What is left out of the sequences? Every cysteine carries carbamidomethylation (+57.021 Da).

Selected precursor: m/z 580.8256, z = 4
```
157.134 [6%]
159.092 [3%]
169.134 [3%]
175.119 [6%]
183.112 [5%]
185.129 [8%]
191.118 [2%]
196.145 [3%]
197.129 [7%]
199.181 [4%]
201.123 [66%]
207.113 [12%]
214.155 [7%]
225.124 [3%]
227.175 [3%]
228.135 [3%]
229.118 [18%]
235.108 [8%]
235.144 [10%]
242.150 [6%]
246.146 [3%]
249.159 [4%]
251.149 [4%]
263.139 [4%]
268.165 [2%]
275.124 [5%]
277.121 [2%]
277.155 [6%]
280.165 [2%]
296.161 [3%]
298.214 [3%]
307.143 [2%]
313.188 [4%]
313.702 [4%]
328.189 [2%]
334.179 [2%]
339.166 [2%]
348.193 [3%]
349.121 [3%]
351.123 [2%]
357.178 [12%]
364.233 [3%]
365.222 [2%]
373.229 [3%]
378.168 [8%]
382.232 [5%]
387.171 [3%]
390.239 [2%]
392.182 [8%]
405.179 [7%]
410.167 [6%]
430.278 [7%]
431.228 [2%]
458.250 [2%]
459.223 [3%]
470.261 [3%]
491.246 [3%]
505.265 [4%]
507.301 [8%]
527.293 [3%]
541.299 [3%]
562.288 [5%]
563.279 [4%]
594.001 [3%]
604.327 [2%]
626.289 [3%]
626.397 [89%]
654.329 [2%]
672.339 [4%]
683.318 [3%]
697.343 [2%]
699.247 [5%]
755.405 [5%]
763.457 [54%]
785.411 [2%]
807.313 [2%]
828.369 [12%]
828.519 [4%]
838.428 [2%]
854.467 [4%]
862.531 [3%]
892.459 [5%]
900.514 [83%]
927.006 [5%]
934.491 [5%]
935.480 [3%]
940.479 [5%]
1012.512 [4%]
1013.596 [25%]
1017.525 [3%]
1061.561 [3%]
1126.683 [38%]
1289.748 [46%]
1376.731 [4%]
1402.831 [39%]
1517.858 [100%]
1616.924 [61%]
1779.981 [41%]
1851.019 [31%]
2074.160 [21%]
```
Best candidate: DLQLAYVDLYLIHHPVGVVR
Conf.: 0.99
Could also be: none in contention
Modifications: none
Theoretical neutral mass: 2319.2739 Da
Mass error: -0.3 ppm
Intensity explained: 84%
Backbone bonds with an ion: 15 of 19
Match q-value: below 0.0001
Protein: NADP-dependent oxidoreductase domain-containing protein (g.36223, A0A1B6FRX0)
Observed mass: 2319.273 Da
Stretches of unproven order: D1-L2, P15-V16, G17-V19
What each peak is:
m/z 157.134: int LA-CO
m/z 169.134: int PV-CO
m/z 175.119: y1+
m/z 185.129: int LA
m/z 197.129: int PV
m/z 199.181: int LI-CO
m/z 201.123: a2+
m/z 207.113: int AY-CO
m/z 214.155: int LQ-CO
m/z 227.175: int LI
m/z 229.118: b2+
m/z 235.108: int AY
m/z 235.144: int YV-CO
m/z 242.150: int LQ
m/z 249.159: int LY-CO
m/z 251.149: int IH
m/z 263.139: int YV
m/z 275.124: int HH
m/z 277.155: int LY
m/z 313.188: int QLA
m/z 313.702: y6++
m/z 328.189: int VDL
m/z 339.166: b3-H2O+
m/z 348.193: int LAY
m/z 357.178: b3+
m/z 364.233: int LIH
m/z 378.168: int YVD
m/z 382.232: y7++
m/z 390.239: int LYL
m/z 392.182: int DLY
m/z 430.278: y4+
m/z 470.261: b4+
m/z 491.246: int YVDL
m/z 505.265: int DLYL
m/z 507.301: y9++
m/z 527.293: int YLIH
m/z 541.299: b5+
m/z 594.001: y15+++
m/z 626.397: y6+
m/z 763.457: y7+
m/z 785.411: b7-H2O+
m/z 900.514: y8+
m/z 1013.596: y9+
m/z 1126.683: y10+
m/z 1289.748: y11+
m/z 1402.831: y12+
m/z 1517.858: y13+
m/z 1616.924: y14+
m/z 1779.981: y15+
m/z 1851.019: y16+
m/z 2074.160: y18-H2O+

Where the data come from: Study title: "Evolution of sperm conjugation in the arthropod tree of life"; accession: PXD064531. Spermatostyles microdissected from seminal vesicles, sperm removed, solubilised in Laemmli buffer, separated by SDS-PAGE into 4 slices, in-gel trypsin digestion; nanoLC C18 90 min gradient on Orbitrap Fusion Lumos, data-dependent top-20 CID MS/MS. Experimental condition: organism: Cuerna striata; material: spermatostyles (pooled from several males); extract: SDS-PAGE gel slice, in-gel tryptic digest; fraction: gel slice 4. Enzymatic digestion was performed using trypsin. The data come from Orbitrap Fusion Lumos.